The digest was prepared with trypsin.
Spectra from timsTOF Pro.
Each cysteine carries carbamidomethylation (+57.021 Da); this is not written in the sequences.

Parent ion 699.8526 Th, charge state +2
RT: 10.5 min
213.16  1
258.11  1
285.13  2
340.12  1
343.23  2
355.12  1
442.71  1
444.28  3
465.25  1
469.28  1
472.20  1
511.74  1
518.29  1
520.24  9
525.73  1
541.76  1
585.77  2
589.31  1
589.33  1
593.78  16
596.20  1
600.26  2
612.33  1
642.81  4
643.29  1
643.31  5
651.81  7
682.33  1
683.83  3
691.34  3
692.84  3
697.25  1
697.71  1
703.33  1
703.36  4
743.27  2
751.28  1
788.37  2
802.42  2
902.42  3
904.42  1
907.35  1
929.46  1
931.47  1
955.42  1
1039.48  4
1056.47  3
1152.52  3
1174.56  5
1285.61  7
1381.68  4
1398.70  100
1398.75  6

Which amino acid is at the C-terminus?
K = lysine.

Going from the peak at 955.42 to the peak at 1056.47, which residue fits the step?
The peaks are 101.05 apart, matching threonine (T) with residue mass 101.05.

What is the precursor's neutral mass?
Result 1397.691 Da; calc: (m/z − 1.00728) × 2.

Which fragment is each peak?
b2 (213.16); y3 (343.23); y8-H2O²⁺ (442.71); y4 (444.28); y9²⁺ (520.24); y10²⁺ (593.78); y11²⁺ (643.31); parent-NH3²⁺ (691.34); y7 (788.37); y8 (902.42); b8 (955.42); y9 (1039.48); b9 (1056.47); y11 (1285.61); parent (1398.70)

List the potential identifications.
IVFHNDNDTPVK 0.99

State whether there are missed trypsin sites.
No site was missed.

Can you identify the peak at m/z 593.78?
At m/z 593.78 the ion is y10²⁺, which denotes the last 10 residues (FHNDNDTPVK), charge 2+.

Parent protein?
GPI transamidase component GPI16 (GPI16, P38875), residues 413 to 424.